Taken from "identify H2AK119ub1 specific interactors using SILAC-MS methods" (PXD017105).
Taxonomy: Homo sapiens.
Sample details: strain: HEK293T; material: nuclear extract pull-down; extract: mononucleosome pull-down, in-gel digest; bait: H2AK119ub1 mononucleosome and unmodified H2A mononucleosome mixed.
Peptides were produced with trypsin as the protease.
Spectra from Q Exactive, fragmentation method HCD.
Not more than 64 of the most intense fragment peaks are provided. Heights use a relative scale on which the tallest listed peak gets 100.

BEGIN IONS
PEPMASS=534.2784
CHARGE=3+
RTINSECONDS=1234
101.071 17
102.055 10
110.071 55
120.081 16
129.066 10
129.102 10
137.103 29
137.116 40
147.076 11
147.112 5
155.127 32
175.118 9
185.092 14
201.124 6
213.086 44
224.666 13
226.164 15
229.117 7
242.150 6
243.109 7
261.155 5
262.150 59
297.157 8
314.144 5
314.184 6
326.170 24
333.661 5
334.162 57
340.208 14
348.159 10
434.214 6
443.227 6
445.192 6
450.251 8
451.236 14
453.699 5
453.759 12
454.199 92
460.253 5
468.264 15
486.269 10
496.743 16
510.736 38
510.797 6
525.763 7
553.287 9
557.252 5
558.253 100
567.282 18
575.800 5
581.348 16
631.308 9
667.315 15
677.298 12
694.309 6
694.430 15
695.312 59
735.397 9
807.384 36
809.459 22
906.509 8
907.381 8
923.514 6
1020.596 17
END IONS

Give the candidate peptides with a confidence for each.
FR[Label:13C(6)15N(4)]EDHPDLIQNAK[Label:13C(6)15N(2)], very strong

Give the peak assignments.
ion	m/z
immonium Q	101.07
immonium E	102.06
immonium H	110.07
immonium F	120.08
y1-H2O	137.12
y1	155.13
internal PD-CO	185.09
internal DL-CO	201.12
internal PD	213.09
y2	226.16
internal DL	229.12
internal IQ	242.15
internal QN	243.11
b2-NH3	297.16
internal QNA	314.14
b2	314.18
internal PDL	326.17
y3	340.21
b5^2	348.16
b3	443.23
b7-H2O^2	445.19
y4-H2O	450.25
y4-NH3	451.24
y8^2	453.76
b7^2	454.20
y4	468.26
b8^2	510.74
b4	558.25
b9^2	567.28
y5	581.35
b10^2	631.31
a5	667.32
b5-H2O	677.30
y6	694.43
b5	695.31
y7	809.46
y8	906.51

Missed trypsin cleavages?
The peptide contains none.

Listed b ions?
b2, b3, b4, b5, b7, b8, b9 and b10.